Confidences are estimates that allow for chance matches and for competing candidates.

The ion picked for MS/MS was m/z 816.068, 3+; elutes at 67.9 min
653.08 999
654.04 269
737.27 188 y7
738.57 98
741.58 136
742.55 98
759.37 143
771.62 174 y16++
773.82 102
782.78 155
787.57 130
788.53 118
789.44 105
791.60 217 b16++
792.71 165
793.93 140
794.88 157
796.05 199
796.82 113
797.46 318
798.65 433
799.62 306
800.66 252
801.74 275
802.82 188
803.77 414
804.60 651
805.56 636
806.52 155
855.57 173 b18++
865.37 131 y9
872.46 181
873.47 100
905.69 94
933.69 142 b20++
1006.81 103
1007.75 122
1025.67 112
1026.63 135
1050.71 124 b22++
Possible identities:
1) QYASGADIVYQVAGGTGAGVFSEAK (60%)

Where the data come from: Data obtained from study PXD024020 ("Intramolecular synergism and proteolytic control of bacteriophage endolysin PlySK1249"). Species listed for the study: Streptococcus agalactiae FSL S3-026 and Streptococcus dysgalactiae subsp. equisimilis SK1249. The protease here was trypsin. Fragment tolerance: 0.5 m/z.